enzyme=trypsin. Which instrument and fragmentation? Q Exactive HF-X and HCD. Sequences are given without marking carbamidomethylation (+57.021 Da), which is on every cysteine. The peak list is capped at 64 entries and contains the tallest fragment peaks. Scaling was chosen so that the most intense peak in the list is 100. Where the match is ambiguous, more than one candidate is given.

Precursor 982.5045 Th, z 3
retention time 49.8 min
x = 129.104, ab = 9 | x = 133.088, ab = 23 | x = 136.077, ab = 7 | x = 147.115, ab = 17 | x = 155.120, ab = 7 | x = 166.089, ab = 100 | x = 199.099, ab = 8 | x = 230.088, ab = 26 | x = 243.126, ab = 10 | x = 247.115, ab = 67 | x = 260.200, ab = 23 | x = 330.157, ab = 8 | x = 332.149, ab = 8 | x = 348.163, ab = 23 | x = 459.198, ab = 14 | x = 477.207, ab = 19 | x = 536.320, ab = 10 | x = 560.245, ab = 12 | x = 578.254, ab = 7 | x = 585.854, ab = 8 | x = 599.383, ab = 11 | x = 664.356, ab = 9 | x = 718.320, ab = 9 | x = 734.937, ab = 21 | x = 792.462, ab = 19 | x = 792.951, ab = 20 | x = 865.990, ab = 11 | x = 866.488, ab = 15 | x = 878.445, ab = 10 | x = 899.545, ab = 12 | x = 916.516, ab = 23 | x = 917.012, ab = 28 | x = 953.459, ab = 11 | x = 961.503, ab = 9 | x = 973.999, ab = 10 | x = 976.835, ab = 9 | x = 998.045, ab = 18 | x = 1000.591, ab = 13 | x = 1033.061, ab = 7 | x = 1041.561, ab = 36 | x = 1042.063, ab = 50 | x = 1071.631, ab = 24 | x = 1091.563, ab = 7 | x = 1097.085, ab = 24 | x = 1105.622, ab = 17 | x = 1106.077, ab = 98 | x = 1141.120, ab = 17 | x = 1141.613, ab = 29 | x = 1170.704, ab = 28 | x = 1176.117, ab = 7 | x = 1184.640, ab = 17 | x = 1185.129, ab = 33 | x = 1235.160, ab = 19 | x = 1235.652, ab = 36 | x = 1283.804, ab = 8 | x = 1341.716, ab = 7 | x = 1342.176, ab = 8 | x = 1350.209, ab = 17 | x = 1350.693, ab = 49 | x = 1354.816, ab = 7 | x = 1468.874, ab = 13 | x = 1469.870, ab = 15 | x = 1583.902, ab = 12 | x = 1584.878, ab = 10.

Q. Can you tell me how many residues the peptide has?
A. Peptide length = 27 residues.

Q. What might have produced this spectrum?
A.
  VM(+15.99)TETSAQSYTFN(+0.98)NAIVATGSRPIEIK	fairly high, 95%

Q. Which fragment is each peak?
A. y1-H2O at 129.104, immonium Y at 136.077, y1 at 147.115, b2 at 247.115, y2 at 260.200, b3-H2O at 330.157, internal TET at 332.149, b3 at 348.163, b4-H2O at 459.198, b4 at 477.207, y10++ at 536.320, b5-H2O at 560.245, b5 at 578.254, y11++ at 585.854, y5 at 599.383, b7-H2O at 718.320, y14++ at 734.937, y16++ at 865.990, y16++ iso1 at 866.488, y8 at 899.545, y17++ at 916.516, y17++ iso1 at 917.012, precursor-NH3+++ at 976.835, y18++ at 998.045, y9 at 1000.591, y19++ at 1041.561, y19++ iso1 at 1042.063, y10 at 1071.631, y20-NH3++ at 1097.085, y21++ at 1141.120, y21++ iso1 at 1141.613, y11 at 1170.704, y22-NH3++ at 1176.117, y22++ at 1184.640, y23++ at 1235.160, y23++ iso1 at 1235.652, y25++ at 1350.209, y13 at 1354.816, y14 at 1468.874, y14 iso1 at 1469.870, y15 at 1583.902